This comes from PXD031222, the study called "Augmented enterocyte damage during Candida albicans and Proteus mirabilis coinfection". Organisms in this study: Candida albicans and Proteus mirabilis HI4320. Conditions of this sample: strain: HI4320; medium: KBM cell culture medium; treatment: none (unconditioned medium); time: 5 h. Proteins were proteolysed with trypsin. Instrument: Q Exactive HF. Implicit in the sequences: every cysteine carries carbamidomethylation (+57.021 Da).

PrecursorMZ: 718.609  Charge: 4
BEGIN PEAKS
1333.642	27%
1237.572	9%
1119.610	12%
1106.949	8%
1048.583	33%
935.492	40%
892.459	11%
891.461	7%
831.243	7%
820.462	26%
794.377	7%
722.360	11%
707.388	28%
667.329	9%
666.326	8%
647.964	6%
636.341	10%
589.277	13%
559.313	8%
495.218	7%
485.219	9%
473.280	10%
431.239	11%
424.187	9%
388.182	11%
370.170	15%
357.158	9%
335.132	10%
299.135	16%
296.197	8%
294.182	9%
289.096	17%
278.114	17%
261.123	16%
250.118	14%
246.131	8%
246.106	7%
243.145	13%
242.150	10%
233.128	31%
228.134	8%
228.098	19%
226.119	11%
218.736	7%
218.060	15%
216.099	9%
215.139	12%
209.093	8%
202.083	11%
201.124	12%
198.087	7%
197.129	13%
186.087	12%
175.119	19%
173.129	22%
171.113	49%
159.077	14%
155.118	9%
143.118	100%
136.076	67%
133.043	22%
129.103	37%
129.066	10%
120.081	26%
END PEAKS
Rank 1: GIAGCLTVTPYYNKPSQEGLYQHFK, probability 90%
Modifications: only the fixed ones | Chemical formula: C131H195N33O38S | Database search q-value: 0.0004 | Protein match: 4-hydroxy-tetrahydrodipicolinate synthase (dapA, B4EY78) | Protein positions: 102-126 | Measured neutral mass: 2870.407 Da | Order not fixed by the main ion series: G1-I2, G4-K14, P15-E18, G19-L20, Y21-Q22, F24-K25
Peak annotations:
ion	m/z
a2	143.118
immonium Y	136.076
b2	171.113
y1-H2O	129.103
y11	1333.642
immonium F	120.081
immonium C(cam)	133.043
AGC internal	289.096
y5	722.360
y7	892.459
y3	431.239
b3	242.150
y11++	667.329
y2	294.182
PYY internal	424.187
PYYNK internal	666.326